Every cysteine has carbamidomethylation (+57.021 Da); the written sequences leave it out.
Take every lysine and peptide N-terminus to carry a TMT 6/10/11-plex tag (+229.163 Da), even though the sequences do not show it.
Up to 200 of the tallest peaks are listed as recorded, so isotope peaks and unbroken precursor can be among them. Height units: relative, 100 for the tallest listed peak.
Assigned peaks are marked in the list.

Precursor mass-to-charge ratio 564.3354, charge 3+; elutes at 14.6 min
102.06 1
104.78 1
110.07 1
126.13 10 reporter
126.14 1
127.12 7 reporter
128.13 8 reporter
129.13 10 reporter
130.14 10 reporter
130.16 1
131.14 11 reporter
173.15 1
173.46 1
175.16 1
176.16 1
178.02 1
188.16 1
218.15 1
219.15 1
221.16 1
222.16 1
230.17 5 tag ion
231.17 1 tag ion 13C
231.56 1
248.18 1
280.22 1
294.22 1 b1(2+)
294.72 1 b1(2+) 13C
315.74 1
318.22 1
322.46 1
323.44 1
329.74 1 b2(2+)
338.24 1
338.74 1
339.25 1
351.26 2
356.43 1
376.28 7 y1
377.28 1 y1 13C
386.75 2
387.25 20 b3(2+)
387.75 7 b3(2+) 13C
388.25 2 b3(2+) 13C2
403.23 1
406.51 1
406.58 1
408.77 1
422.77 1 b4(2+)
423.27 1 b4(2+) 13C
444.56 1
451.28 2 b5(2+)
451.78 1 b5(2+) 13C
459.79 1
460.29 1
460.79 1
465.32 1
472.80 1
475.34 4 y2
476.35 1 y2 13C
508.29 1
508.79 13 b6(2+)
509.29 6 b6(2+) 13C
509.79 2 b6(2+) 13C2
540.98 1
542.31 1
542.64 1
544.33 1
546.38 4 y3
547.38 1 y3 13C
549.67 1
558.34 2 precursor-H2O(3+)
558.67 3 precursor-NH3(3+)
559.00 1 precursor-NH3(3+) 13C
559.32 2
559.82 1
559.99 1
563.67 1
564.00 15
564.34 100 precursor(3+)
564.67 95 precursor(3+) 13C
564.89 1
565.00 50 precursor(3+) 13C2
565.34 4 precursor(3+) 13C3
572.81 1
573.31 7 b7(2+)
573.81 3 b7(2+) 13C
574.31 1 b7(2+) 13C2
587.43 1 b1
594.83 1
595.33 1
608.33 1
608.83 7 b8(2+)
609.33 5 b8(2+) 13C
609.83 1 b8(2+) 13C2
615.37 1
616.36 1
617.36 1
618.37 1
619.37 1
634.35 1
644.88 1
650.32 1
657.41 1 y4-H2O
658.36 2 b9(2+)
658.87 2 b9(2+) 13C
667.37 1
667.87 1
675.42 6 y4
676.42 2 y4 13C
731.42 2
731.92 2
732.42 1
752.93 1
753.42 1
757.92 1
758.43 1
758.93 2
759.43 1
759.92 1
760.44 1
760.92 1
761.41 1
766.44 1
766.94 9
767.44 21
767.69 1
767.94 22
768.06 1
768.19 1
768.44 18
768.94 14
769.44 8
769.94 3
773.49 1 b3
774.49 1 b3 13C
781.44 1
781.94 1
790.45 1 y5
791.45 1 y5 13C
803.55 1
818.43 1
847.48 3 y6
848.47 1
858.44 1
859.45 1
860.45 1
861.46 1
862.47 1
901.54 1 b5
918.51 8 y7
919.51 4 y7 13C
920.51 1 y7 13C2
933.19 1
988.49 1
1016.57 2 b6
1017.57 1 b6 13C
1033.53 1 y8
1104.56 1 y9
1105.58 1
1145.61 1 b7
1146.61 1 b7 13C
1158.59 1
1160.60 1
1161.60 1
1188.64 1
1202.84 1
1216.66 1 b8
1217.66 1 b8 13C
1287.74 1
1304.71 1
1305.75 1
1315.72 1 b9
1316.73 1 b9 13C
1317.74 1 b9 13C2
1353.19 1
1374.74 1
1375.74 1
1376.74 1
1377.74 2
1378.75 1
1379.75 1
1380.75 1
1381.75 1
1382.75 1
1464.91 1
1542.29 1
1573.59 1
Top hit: KADAGDEAVK, probability 0.99
Molecular formula: C65[13C]12H130N15[15N]3O23 | Calculated monoisotopic mass: 1689.9870 Da | Cleavages seen: 9 of 9 | Residues the ladder does not order: none

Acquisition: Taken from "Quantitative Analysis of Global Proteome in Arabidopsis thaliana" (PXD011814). The sample analysed here came from Arabidopsis thaliana. Conditions of this sample: material: seedling. Cleavage enzyme: trypsin. For these measurements the instrument was Q Exactive and fragmentation was done by HCD.